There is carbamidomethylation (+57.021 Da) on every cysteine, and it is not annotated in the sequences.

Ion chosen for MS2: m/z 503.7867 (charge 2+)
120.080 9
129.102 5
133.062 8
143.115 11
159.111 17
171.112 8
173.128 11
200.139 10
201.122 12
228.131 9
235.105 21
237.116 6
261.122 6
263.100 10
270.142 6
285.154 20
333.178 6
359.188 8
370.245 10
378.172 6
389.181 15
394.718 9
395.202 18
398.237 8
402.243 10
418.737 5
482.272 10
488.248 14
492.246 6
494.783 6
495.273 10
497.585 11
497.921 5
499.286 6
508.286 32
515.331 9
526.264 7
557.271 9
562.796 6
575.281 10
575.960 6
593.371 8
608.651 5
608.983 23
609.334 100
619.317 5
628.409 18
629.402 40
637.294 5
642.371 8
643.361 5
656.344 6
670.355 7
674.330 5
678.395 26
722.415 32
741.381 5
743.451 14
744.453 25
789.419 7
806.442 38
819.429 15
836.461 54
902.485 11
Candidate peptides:
1. GINITIYGR - 0.99
PTMs: none | Theoretical neutral mass: 1005.5607 Da | Explained intensity: 39%
Explained peaks:
mz,ion
609.33,y(5)
836.46,y(7)
508.29,y(4)
722.42,y(6)
285.15,b(3)
395.20,y(3)
819.43,y(7)-NH3
143.12,a(2)
495.27,parent-NH3 2+
370.25,a(4)
398.24,b(4)
171.11,b(2)
494.78,parent-H2O 2+
499.29,b(5)
378.17,y(3)-NH3
418.74,y(7) 2+

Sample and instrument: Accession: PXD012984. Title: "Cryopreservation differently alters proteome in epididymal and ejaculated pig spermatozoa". The material is from Sus scrofa domesticus. Sperm pellets extracted in urea/thiourea/CHAPS buffer, cleaned by 1D SDS-PAGE, in-gel trypsin digestion; nanoLC C18 180 min gradient on TripleTOF 5600, data-dependent acquisition for the spectral library and SWATH for quantification. Recorded for this sample: material: spermatozoa. Digestion was done with trypsin. Spectra from TripleTOF 5600.